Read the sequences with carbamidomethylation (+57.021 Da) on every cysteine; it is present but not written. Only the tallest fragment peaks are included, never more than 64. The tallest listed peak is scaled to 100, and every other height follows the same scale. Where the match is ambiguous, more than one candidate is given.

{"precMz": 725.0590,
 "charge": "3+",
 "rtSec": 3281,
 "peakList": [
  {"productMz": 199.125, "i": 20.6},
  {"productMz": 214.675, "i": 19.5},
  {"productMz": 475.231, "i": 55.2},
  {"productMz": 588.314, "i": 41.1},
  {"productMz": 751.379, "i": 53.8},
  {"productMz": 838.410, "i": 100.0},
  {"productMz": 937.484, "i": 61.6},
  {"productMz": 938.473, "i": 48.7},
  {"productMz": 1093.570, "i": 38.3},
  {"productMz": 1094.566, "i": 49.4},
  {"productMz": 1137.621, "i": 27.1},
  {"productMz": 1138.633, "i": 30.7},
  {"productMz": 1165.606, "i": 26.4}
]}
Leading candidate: VVDPVLWSIAGVVSYLGNER (0.90)
Mass error: -1.3 ppm
Explained intensity: 70%
Backbone bonds with an ion: 6 of 19
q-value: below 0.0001
Species: Ferrimicrobium acidiphilum
Precursor neutral mass: 2172.155 Da
Residues whose order the peaks leave open: V1-A10, G11-V12, G17-R20
Peak assignments: 475.23 = y4 | 588.31 = y5 | 751.38 = y6 | 838.41 = y7 | 937.48 = y8 | 1093.57 = y10 | 1094.57 = y10 iso1

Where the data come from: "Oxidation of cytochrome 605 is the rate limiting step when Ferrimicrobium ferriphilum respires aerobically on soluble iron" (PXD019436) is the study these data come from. The specimen is from Ferrimicrobium acidiphilum DSM 19497. The sample: strain: DSM 19497; material: cells. Proteins were proteolysed with trypsin. Instrument and fragmentation method: Orbitrap Fusion, HCD.